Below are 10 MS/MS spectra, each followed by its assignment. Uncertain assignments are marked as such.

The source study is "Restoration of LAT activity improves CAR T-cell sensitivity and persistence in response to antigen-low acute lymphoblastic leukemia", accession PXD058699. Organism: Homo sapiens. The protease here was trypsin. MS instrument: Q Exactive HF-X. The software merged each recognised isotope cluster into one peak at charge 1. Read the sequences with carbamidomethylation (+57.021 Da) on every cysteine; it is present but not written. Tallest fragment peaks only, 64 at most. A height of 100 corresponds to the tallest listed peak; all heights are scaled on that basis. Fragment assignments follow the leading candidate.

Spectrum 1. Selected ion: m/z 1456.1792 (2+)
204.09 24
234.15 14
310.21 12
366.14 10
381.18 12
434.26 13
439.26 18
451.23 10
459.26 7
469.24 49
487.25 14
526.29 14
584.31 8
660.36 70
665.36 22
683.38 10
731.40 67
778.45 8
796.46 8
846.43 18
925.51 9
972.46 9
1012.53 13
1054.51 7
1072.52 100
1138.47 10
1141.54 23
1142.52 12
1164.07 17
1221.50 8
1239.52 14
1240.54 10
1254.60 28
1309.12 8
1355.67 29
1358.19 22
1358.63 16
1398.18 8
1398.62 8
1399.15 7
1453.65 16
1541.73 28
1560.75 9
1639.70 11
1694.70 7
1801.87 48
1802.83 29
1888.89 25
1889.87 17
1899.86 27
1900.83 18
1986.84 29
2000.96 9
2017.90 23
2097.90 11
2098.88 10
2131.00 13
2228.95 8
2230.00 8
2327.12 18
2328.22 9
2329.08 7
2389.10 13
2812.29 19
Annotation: y10 (1072.52) | y6 (660.36) | y7 (731.40) | b6-H2O (469.24) | y17-H3PO4 (1801.87) | y13-H3PO4 (1355.67) | y18 (1986.84) | y17 (1899.86) | y18-H3PO4 (1888.89) | y11-H3PO4 (1141.54) | y19-H3PO4 (2017.90) | b8-H2O (665.36) | y8 (846.43) | int. PVIE (439.26) | y22-H3PO4 (2327.12) | y22-H3PO4++ (1164.07) | y13 (1453.65) | b6 (487.25) | y11 (1239.52) | y2 (234.15) | int. PVIES (526.29) | y20-H3PO4 (2131.00) | b11 (1012.53) | y4 (434.26) | int. PVI (310.21) | y15 (1639.70) | y19-H2O (2097.90) | b8 (683.38) | y19-NH3 (2098.88) | b10 (925.51) | b9 (796.46) | b9-H2O (778.45) | b7 (584.31) | y11-H2O (1221.50) | a6 (459.26) | y10-H2O (1054.51)
Interpretation: SLGTGAPVIESPYGETIS(ph)PEDAPESISK
Probability: 0.99
Alternatives: none
Precursor error: +0.5 ppm
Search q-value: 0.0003

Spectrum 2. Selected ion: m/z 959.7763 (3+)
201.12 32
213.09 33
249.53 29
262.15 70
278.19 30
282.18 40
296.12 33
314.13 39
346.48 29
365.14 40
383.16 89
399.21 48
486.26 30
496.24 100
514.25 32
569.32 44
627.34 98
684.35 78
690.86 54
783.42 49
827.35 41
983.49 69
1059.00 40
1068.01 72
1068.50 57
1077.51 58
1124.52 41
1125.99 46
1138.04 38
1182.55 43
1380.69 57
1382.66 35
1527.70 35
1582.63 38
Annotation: b5-H2O (496.24) | b6 (627.34) | b4-H2O (383.16) | b7 (684.35) | y2 (262.15) | y9 (983.49) | b8 (783.42) | y3 (399.21) | y21++ (1125.99) | y5 (569.32) | y22++ (1182.55) | y15++ (827.35) | b3 (314.13) | y14 (1582.63) | b2 (213.09) | b3-H2O (296.12) | int. SL (201.12) | b5 (514.25) | a5 (486.26)
Interpretation: DPTSLLGVLQAEADS(ph)TSEGLEDAVHSR
Probability: 0.40
Alternatives: DPTSLLGVLQAEADSTS(ph)EGLEDAVHSR, probability 0.25; DPTSLLGVLQAEADST(ph)SEGLEDAVHSR, probability 0.25
Same sequence; the site is what is uncertain.

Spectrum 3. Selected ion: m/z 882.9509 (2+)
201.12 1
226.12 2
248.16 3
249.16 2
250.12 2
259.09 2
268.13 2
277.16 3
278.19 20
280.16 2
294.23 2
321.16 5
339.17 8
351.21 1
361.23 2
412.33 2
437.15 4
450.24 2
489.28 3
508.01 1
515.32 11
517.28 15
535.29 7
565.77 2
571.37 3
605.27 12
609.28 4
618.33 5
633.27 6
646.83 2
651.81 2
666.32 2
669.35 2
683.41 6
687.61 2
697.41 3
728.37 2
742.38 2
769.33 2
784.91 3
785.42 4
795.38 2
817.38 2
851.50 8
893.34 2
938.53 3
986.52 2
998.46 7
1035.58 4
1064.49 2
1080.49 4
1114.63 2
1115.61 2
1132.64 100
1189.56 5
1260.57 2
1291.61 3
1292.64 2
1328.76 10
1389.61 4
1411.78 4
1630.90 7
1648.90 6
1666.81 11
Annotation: y12 (1132.64) | a6 (605.27) | y5 (515.32) | y14 (1328.76) | y9 (851.50) | b4-H3PO4 (339.17) | b6-H3PO4 (535.29) | y7 (683.41) | b6 (633.27) | b4 (437.15) | y11 (1035.58) | y10 (938.53) | y2 (248.16) | int. PPSPA (450.24) | y12-H2O (1114.63) | int. APG (226.12) | b11-H2O (1064.49) | y12-NH3 (1115.61)
Interpretation: APST(ph)PVPPSPAPAPGLTK
Probability: 0.85
Alternatives: APS(ph)TPVPPSPAPAPGLTK, probability 0.15
Same sequence; the site is what is uncertain.
Precursor error: +0.8 ppm

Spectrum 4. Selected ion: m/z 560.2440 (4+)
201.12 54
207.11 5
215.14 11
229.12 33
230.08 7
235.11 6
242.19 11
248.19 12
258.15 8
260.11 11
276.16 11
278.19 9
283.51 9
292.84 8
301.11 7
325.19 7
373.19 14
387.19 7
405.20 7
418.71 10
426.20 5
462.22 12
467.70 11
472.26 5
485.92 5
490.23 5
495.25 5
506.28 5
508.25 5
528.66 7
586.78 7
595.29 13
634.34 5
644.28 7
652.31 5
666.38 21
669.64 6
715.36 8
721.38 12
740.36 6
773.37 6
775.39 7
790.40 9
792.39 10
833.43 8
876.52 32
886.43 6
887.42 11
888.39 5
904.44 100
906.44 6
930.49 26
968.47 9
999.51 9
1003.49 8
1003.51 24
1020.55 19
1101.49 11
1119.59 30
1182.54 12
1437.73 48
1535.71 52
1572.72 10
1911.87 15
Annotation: y8-H3PO4 (904.44) | a2 (201.12) | b2 (229.12) | y9-H3PO4 (1003.51) | y17-H3PO4 (1911.87) | y11-H3PO4++ (595.29) | y6 (721.38) | y9 (1101.49) | y2 (276.16) | b8-NH3++ (467.70) | b9-H3PO4 (968.47) | y7-H3PO4 (790.40) | y2-H2O (258.15) | y3 (405.20) | y3-H2O (387.19) | int. AND (301.11) | y11++ (644.28) | y12-H3PO4++ (652.31) | y5 (634.34)
Interpretation: VELKS(ph)EANDAVNS(ph)STKEEK
Probability: 0.95
Alternatives: none
Precursor error: -1.5 ppm
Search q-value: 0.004

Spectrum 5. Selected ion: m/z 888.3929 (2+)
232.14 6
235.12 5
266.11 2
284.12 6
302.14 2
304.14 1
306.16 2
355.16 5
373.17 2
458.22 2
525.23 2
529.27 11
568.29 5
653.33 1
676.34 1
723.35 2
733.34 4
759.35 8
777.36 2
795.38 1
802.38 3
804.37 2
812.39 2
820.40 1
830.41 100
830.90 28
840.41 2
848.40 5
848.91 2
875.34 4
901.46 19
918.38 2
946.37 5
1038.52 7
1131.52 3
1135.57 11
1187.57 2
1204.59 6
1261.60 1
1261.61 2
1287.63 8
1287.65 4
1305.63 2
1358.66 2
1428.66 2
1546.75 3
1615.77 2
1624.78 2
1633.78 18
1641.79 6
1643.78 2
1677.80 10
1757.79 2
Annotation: y8 (830.41) | y9 (901.46) | y11 (1135.57) | y5 (529.27) | y10 (1038.52) | b3-H2O (284.12) | y12-H3PO4 (1204.59) | y2 (232.14) | b4-H2O (355.16) | y11++ (568.29) | b9-H3PO4 (848.40) | b9 (946.37) | int. PH (235.12) | b8 (875.34) | y13-H3PO4 (1305.63) | a9 (918.38) | b8-H3PO4 (777.36) | b4 (373.17) | b3 (302.14) | int. PHA (306.16) | y6 (676.34) | y13-H3PO4++ (653.33)
Interpretation: (ac)-ATSATS(ph)PHAPGFPAEGR
Probability: 0.95
Alternatives: none
Precursor error: +2.1 ppm
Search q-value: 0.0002

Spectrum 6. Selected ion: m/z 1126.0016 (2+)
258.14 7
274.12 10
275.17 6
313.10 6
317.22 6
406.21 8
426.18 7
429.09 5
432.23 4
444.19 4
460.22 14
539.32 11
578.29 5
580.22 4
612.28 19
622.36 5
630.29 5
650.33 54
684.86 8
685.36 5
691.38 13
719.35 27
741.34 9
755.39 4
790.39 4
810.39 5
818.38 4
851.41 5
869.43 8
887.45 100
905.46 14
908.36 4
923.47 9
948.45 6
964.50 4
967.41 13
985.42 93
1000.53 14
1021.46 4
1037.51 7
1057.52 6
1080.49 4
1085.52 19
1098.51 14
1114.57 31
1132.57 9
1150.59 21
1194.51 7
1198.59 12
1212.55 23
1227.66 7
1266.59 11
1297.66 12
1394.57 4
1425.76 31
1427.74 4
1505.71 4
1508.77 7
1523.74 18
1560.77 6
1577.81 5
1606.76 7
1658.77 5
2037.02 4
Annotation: y8-H3PO4 (887.45) | y8 (985.42) | y5 (650.33) | y13-H3PO4 (1425.76) | y10-H3PO4 (1114.57) | y6-H3PO4 (719.35) | y10 (1212.55) | y13 (1523.74) | y9-H3PO4 (1000.53) | y9 (1098.51) | b4 (460.22) | y8-H2O (967.41) | int. PTINI (539.32) | b11 (1266.59) | int. LC (274.12) | y3 (406.21) | y11-H3PO4 (1227.66) | y2-NH3 (258.14) | y14-H3PO4 (1606.76) | y2 (275.17) | b6-H3PO4 (630.29) | int. CST(ph) (429.09) | a4 (432.23) | y7-H3PO4 (790.39) | y13-H2O (1505.71) | b8-H2O (908.36) | y9-H2O (1080.49) | int. PAS(ph)PF (580.22)
Interpretation: SVLCST(ph)PTINIPAS(ph)PFMQK
Probability: 0.60
Alternatives: SVLCS(ph)TPTINIPAS(ph)PFMQK, probability 0.40
Same sequence; the site is what is uncertain.

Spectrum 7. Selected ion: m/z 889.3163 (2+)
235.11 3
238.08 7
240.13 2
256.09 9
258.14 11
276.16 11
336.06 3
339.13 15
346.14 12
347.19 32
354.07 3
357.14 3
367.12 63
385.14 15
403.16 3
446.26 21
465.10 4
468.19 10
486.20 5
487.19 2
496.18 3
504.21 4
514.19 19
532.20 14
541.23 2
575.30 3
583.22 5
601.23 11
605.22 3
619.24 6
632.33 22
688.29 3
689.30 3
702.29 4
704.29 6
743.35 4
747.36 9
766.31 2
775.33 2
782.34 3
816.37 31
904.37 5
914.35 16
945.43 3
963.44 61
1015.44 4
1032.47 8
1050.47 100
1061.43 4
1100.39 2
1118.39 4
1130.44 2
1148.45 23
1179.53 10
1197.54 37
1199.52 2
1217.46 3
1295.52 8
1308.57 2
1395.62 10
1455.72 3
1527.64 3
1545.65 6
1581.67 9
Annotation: y10-H3PO4 (1050.47) | y9-H3PO4 (963.44) | y11-H3PO4 (1197.54) | y3 (347.19) | y8-H3PO4 (816.37) | y10 (1148.45) | y6 (632.33) | y4 (446.26) | y8 (914.35) | b4-H3PO4 (385.14) | b5-H3PO4 (532.20) | y2 (276.16) | y2-H2O (258.14) | y7 (747.36) | b3-H3PO4 (256.09) | y11 (1295.52) | b6-H3PO4 (619.24) | b4-H2O (465.10) | b3-H2O (336.06) | int. FS (235.11) | b3 (354.07) | y5 (575.30) | y10-H2O (1130.44) | b7-H3PO4 (766.31)
Interpretation: EGS(ph)EFSFS(ph)DGEVAEK
Probability: 0.99
Alternatives: none
Precursor error: +0.7 ppm
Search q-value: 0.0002

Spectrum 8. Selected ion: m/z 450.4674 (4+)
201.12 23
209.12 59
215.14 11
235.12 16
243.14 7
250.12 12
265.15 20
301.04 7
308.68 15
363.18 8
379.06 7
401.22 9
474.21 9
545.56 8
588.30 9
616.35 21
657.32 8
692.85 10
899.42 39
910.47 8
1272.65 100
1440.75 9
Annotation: no ion series assigned
Interpretation: unknown

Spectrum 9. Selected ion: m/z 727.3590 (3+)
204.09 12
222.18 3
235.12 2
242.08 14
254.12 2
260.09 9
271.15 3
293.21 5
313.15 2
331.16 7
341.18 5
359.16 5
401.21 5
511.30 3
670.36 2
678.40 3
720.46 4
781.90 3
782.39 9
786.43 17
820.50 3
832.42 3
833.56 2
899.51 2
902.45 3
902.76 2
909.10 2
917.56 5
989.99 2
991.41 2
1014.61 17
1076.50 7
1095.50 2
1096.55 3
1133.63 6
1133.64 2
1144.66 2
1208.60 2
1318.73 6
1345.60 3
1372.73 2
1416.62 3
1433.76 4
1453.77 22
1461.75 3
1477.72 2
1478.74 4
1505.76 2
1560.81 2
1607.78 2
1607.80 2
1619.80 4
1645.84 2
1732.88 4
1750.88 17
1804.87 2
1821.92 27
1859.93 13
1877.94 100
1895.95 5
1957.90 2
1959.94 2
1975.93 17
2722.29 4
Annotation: no ion series assigned
Interpretation: none found

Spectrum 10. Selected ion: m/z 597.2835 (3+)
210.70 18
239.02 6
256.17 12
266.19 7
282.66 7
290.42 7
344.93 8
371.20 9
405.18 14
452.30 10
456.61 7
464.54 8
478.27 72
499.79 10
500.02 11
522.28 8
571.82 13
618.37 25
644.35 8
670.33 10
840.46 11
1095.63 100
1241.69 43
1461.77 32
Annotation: no ion series assigned
Interpretation: not identified